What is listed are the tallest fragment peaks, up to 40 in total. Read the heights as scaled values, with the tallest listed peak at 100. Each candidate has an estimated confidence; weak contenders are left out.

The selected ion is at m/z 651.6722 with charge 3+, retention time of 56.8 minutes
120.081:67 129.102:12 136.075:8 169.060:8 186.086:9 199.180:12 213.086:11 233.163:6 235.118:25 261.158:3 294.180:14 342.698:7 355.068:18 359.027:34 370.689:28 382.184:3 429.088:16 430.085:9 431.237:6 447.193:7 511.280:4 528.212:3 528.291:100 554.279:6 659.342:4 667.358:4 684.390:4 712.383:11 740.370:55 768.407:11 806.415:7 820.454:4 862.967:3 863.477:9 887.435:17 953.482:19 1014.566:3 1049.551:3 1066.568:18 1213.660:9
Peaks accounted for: {"imm(F)": 120.081, "y1-H2O": 129.102, "b2-NH3": 169.060, "b2": 186.086, "internal PD": 213.086, "internal FL-CO": 233.163, "internal PH": 235.118, "internal FL": 261.158, "y2": 294.180, "y6²⁺": 370.689, "internal PHF": 382.184, "y3": 431.237, "internal PDPH": 447.193, "b5-NH3": 511.280, "y4": 528.291, "internal KMFF": 554.279, "b6": 659.342, "y6": 740.370, "b7": 806.415, "y7": 887.435, "b8": 953.482, "b9-NH3": 1049.551, "b9": 1066.568}
Assignment: GQLTKMFFLFPDPHFK, 99%
Mods: none | Precursor error: -3.6 ppm | Protein match: tRNA (guanine-N(7)-)-methyltransferase (METTL1, Q9UBP6) | Residues: 152-167 | Protein's organism: Homo sapiens | Measured neutral mass: 1951.995 Da | Order not shown by the fragments: G1-Q2, L3-M6, P11-D12, F15-K16

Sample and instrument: Species sampled: Homo sapiens. Peptides were generated by digestion with trypsin. The method of fragmentation was HCD.